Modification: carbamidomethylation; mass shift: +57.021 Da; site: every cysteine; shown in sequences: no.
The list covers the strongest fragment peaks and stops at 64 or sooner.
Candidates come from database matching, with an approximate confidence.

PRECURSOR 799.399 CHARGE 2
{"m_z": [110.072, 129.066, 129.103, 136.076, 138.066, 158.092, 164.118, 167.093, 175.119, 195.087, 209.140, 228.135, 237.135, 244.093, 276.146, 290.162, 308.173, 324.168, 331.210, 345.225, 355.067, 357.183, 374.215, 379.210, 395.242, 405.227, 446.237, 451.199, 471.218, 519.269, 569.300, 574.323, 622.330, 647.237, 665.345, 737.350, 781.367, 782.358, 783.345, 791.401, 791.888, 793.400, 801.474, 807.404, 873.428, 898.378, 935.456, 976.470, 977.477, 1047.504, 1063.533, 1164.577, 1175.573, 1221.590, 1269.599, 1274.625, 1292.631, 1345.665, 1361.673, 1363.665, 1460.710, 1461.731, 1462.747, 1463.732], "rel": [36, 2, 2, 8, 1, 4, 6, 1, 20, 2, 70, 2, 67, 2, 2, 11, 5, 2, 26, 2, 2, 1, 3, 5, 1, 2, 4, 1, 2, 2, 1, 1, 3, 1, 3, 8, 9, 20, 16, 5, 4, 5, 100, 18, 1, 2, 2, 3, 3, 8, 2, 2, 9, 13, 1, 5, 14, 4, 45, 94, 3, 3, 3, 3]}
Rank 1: HVSVQASATNEEAVR 0.99
PTMs: none | Explained intensity: 40% | Order not shown by the fragments: S7-E12, A13-V14
Annotation:
- y1, 175.12
- y3, 345.23
- y9, 976.47
- y10, 1047.50
- y11, 1175.57
- y12, 1274.63
- y13, 1361.67
- y14, 1460.71
- b2, 237.14
- b3, 324.17
- b6, 622.33
- y1-NH3, 158.09
- b4-H2O, 405.23
- b10-H2O, 977.48
- a2, 209.14
- H immonium, 110.07

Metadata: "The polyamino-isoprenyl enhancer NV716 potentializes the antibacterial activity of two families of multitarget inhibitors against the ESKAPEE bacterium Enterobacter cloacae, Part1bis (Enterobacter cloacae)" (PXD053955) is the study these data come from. Sample from Enterobacter cloacae. The sample: strain: ATCC 23355; material: cell lysate; extract: streptavidin enrichment of click-labelled proteins. The protease used was trypsin. Instrument of acquisition: Q Exactive Plus. Multiply charged fragments may be listed at their singly charged m/z, since the data were charge-deconvoluted.